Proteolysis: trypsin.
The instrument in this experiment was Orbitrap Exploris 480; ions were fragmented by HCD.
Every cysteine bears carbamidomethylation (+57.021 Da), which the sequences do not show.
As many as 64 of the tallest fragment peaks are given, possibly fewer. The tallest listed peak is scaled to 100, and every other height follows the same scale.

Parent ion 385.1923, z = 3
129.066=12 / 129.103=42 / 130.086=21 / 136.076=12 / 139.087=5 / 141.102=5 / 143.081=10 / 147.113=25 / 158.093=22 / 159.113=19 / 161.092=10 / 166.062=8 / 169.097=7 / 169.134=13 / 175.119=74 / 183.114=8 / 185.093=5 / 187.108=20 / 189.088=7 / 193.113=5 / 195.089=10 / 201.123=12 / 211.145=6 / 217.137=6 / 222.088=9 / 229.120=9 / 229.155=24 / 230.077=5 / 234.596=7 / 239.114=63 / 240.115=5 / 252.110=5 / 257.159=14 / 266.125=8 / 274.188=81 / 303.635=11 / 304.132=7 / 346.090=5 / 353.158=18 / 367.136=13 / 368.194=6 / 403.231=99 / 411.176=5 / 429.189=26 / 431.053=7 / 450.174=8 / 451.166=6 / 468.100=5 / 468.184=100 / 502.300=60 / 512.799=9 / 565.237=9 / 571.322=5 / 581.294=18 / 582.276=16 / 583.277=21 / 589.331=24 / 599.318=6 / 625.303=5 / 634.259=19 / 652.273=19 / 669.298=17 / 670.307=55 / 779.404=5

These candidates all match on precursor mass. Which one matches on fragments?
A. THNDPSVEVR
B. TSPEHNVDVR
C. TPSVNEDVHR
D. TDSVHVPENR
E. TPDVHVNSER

Candidate A, THNDPSVEVR. Totals of matched b and y ions: 11 for A, 3 for B, 1 for C, 1 for D and 1 for E.

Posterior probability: 0.99
What each peak is:
| m/z | ion |
|---|---|
| 175.12 | y1 |
| 274.19 | y2 |
| 403.23 | y3 |
| 502.30 | y4 |
| 589.33 | y5 |
| 239.11 | b2 |
| 353.16 | b3 |
| 468.18 | b4 |
| 234.60 | b4++ |
| 565.24 | b5 |
| 652.27 | b6 |
| 158.09 | y1-NH3 |
| 257.16 | y2-NH3 |
| 193.11 | y3-H2O++ |
| 571.32 | y5-H2O |
| 450.17 | b4-H2O |
| 634.26 | b6-H2O |
| 159.11 | internal SV-CO |
| 169.10 | internal SV-H2O |
| 185.09 | internal PS |
| 187.11 | internal SV |
| 201.12 | internal VE-CO |
| 229.12 | internal VE |
| 230.08 | internal ND |
| 252.11 | internal HN |
| 367.14 | internal HND |